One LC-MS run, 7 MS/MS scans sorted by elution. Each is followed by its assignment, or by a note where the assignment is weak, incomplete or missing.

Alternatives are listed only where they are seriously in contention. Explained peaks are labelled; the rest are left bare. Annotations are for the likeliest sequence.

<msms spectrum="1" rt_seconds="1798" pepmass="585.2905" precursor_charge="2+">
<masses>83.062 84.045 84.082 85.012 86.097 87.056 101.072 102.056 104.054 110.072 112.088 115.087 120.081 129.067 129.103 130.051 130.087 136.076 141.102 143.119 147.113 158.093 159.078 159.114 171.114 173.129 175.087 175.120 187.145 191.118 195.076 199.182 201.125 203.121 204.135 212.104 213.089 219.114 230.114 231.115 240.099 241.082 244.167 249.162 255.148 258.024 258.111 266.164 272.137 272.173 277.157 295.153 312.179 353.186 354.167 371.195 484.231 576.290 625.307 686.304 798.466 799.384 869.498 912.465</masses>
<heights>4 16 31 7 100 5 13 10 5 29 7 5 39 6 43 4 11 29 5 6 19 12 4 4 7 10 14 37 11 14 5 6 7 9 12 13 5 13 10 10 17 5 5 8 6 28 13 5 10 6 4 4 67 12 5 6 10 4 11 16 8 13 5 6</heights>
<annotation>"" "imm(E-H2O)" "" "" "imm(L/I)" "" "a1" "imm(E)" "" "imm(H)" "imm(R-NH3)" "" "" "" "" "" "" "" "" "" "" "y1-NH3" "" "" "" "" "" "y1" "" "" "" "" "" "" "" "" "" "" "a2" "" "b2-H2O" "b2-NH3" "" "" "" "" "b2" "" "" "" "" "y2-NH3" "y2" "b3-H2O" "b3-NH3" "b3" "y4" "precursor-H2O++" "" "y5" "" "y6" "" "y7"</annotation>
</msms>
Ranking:
- QEIIW[Oxidation]GDHR: 0.90

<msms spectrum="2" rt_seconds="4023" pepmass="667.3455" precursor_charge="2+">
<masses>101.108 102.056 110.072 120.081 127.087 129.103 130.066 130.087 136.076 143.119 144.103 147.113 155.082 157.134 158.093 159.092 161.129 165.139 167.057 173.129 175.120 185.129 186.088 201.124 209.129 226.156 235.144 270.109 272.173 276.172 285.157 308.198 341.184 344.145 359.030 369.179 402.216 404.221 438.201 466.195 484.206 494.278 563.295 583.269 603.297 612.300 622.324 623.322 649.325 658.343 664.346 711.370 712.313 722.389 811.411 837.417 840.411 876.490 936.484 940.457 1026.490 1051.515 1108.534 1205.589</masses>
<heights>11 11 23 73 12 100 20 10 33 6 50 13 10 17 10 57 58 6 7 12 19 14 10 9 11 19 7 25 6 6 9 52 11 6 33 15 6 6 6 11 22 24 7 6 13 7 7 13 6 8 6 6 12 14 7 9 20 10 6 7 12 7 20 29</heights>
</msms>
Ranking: no confident match

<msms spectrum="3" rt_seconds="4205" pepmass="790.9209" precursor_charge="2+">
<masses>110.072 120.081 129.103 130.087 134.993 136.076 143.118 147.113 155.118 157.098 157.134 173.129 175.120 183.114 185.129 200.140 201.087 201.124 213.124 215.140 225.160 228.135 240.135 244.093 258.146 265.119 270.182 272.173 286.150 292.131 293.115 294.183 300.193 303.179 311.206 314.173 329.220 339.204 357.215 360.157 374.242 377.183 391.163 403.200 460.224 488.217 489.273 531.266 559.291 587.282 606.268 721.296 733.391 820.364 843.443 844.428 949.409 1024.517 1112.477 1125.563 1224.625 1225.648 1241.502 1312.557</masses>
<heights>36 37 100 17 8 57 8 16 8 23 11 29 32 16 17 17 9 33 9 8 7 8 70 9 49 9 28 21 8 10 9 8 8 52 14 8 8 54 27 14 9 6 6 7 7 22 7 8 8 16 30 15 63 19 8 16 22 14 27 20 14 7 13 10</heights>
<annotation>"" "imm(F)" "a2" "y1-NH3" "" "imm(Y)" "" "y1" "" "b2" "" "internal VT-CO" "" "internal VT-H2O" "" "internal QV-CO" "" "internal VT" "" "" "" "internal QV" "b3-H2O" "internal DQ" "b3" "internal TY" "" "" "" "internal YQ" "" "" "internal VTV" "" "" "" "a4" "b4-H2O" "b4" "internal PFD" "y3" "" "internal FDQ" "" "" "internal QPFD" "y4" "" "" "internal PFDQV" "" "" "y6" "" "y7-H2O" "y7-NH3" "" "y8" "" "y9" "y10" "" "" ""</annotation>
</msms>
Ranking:
- GVTVVTYQPFDQVK: 0.99

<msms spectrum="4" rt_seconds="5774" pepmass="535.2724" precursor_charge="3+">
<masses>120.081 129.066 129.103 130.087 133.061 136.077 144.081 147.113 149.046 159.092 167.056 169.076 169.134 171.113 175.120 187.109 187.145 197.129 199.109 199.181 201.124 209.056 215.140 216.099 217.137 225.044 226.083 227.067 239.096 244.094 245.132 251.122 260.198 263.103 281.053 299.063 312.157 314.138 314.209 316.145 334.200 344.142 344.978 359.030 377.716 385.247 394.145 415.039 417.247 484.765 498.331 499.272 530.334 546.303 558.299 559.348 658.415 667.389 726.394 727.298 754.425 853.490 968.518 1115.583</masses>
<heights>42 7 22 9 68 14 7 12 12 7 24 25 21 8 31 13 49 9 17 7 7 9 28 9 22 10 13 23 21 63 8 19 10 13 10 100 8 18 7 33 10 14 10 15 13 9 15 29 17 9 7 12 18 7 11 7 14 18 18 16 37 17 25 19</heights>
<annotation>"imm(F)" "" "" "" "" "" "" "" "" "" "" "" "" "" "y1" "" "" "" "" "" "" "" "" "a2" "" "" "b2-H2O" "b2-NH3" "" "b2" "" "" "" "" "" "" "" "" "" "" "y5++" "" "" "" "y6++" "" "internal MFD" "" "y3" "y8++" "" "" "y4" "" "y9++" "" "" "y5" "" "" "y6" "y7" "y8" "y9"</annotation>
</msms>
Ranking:
- DQIMFDVSHILER picked at isotope +1: 0.99
Organism: Kuenenia stuttgartiensis

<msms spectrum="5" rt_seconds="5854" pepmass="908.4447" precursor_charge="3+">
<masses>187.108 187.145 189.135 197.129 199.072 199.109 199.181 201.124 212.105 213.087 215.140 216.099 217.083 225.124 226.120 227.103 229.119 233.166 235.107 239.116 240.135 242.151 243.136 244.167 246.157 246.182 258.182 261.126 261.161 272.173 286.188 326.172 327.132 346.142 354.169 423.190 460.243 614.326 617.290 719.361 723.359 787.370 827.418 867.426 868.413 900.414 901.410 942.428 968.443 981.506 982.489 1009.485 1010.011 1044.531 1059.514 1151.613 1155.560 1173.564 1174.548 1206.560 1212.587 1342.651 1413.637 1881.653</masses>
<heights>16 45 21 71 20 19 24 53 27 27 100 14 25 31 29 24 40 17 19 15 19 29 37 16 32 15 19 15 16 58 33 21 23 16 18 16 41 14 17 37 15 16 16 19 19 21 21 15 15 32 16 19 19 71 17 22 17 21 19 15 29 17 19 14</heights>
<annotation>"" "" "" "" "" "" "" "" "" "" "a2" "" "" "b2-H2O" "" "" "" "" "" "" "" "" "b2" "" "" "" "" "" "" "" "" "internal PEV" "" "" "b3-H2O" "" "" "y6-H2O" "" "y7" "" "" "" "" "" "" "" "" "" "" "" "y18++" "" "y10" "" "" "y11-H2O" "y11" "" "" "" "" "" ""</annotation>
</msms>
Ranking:
- ELESFVTC[Carbamidomethyl]VLENKEPEVSGEEGLK picked at isotope +1: 0.45
- ELESFVTC[Carbamidomethyl]VLEN[Deamidated]KEPEVSGEEGLK: 0.15
The extra dalton could be deamidation or an isotope peak.

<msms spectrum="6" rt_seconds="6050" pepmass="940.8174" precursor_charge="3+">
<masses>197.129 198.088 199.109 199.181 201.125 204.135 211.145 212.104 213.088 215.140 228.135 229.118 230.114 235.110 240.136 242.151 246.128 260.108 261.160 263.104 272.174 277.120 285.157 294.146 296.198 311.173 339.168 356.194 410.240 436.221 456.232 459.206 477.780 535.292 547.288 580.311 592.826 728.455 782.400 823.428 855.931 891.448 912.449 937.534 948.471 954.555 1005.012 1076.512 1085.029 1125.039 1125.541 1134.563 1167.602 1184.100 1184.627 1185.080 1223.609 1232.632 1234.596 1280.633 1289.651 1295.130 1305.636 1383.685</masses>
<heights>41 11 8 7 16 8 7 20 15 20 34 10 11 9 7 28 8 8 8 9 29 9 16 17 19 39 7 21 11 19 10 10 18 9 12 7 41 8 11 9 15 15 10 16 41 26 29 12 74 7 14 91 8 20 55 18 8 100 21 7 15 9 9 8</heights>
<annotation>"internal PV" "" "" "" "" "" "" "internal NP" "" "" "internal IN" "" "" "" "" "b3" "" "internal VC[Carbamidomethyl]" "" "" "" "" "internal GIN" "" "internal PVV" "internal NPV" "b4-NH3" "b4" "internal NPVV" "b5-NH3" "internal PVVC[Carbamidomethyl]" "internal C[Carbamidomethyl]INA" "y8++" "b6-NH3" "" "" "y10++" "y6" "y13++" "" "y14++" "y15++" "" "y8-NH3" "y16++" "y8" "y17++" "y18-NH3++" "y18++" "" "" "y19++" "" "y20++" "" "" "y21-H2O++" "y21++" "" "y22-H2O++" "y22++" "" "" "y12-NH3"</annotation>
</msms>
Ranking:
- AGINPVVC[Carbamidomethyl]INAFYTDTEPEINAVRR picked at isotope +1: 0.99
Organism: Kuenenia stuttgartiensis

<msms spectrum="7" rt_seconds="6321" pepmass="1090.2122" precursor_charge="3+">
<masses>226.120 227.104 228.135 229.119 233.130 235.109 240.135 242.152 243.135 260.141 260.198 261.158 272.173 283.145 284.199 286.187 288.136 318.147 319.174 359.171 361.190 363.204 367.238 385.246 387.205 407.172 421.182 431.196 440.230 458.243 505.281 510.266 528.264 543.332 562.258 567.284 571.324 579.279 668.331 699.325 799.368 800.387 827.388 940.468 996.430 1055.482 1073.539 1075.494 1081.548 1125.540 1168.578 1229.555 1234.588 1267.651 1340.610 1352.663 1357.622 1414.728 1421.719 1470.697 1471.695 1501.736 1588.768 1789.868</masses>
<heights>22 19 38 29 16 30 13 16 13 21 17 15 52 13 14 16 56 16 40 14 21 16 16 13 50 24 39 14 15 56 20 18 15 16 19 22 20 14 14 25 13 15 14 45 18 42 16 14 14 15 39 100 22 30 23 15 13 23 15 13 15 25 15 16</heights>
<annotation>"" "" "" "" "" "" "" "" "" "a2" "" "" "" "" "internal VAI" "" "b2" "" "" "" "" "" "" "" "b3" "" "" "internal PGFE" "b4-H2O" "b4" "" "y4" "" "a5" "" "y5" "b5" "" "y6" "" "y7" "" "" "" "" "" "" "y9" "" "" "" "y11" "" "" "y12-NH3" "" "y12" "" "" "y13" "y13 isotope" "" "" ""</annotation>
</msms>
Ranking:
- TWVAIPETTVSVGQ[Deamidated]EVVLQPGFEMTGFESK picked at isotope +1: 0.55
- TWVAIPETTVSVGQEVVLQPGFEMTGFESK picked at isotope +2: 0.30
The extra dalton could be deamidation or an isotope peak.
Organism: Kuenenia stuttgartiensis

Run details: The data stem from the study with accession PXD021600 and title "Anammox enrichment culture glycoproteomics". The study covers Candidatus Kuenenia stuttgartensis and Candidatus Brocadia sapporoensis. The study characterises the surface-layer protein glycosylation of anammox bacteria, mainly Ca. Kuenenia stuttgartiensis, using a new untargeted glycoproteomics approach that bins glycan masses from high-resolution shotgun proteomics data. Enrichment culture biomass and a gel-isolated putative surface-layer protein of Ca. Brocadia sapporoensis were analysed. Sample details: material: enrichment culture biomass. The digest was prepared with trypsin. The instrument in this experiment was Q Exactive; ions were fragmented by HCD.